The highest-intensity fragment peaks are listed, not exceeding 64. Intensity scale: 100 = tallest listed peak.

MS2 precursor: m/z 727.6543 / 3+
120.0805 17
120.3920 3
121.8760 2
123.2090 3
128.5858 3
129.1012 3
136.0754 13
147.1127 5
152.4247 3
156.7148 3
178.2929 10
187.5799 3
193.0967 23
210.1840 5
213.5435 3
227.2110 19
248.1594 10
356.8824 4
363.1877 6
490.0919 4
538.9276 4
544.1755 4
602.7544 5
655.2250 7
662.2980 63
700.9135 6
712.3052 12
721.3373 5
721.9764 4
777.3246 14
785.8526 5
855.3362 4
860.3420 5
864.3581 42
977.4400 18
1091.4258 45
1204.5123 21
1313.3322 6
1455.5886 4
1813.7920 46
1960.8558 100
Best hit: GYFNEELSEILSDPSDDTK plus a sodium ion in place of a proton (+21.982 Da), site not determined
Probability: 90%
Not ruled out: none found
Source protein: Desmoplakin (Dsp, E9Q557)
Location: 2407-2425
Taxon: Mus musculus
Observed mass: 2179.941 Da
Ion assignments:
120.08,F immonium
129.10,y1-H2O+
136.08,Y immonium
147.11,y1+
193.10,a2+
248.16,y2+
363.19,y3+
662.30,y6+
721.34,y13++
721.98,prec-NH3+++
777.32,y7+
785.85,y14++
864.36,y8+
977.44,y9+
1091.43,b9+
1204.51,b10+
1813.79,y16+
1960.86,y17+

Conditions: The sample was prepared from Mus musculus. The sample: material: CD4+ effector T cells; extract: Strep-Tactin affinity purification of PD-1 complexes. The peptides result from digestion with trypsin. MS used: Orbitrap Fusion Lumos. Charge deconvolution was applied to those fragments whose charge was readable.